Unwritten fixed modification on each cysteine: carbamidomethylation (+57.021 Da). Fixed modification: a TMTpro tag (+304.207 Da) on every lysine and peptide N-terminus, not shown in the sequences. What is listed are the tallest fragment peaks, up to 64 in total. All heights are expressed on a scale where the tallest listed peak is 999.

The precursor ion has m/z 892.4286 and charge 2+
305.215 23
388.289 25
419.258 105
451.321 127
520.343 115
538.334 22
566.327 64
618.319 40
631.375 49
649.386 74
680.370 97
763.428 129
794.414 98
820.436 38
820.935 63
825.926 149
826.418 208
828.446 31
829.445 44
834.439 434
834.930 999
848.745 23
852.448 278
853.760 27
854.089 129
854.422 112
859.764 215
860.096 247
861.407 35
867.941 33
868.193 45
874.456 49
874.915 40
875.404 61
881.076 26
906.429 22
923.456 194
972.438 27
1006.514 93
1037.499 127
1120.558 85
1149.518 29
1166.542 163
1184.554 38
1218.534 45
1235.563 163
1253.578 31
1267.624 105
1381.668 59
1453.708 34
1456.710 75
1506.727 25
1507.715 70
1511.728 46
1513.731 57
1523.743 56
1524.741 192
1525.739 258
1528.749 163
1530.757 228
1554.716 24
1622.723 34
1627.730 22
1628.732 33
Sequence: NFNNENES[Phospho]K
P(correct): 99%
Mods: phosphorylation on S8; Elemental formula: C60[13C]14H117N16[15N]4O28P; Calculated mass: 1782.8435 Da; Precursor error: -0.5 ppm; Protein: THO complex subunit 2, putative (PF3D7_1249800, Q8I4T6); Location: 1203-1211; Neutral mass: 1782.843 Da
Ion assignments:
305.215 23 cleaved tag
388.289 25 unknown
419.258 105 b1
451.321 127 y1
520.343 115 y2-H3PO4
538.334 22 a2
566.327 64 b2
618.319 40 y2
631.375 49 unknown
649.386 74 y3-H3PO4
680.370 97 b3
763.428 129 y4-H3PO4
794.414 98 b4
820.436 38 unknown
820.935 63 unknown
825.926 149 unknown
826.418 208 unknown
828.446 31 unknown
829.445 44 unknown
834.439 434 unknown
834.930 999 unknown
848.745 23 unknown
852.448 278 unknown
853.760 27 unknown
854.089 129 unknown
854.422 112 unknown
859.764 215 unknown
860.096 247 unknown
861.407 35 y4
867.941 33 unknown
868.193 45 unknown
874.456 49 unknown
874.915 40 unknown
875.404 61 unknown
881.076 26 unknown
906.429 22 b5-NH3
923.456 194 b5
972.438 27 y5-H2O
1006.514 93 y6-H3PO4
1037.499 127 b6
1120.558 85 y7-H3PO4
1149.518 29 b7-NH3
1166.542 163 b7
1184.554 38 unknown
1218.534 45 y7
1235.563 163 b8-H3PO4
1253.578 31 unknown
1267.624 105 y8-H3PO4
1381.668 59 unknown
1453.708 34 unknown
1456.710 75 unknown
1506.727 25 unknown
1507.715 70 unknown
1511.728 46 unknown
1513.731 57 unknown
1523.743 56 unknown
1524.741 192 unknown
1525.739 258 unknown
1528.749 163 unknown
1530.757 228 unknown
1554.716 24 unknown
1622.723 34 unknown
1627.730 22 unknown
1628.732 33 unknown

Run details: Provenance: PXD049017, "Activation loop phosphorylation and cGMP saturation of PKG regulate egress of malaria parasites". The sample derives from Plasmodium falciparum 3D7. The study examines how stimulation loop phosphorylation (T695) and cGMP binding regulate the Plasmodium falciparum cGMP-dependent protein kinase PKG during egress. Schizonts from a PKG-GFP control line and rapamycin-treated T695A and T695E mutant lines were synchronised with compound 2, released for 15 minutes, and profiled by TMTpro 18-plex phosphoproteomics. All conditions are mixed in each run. Proteins were cut into peptides with trypsin. The mass spectrometer used was Orbitrap Eclipse, with CID as the fragmentation method.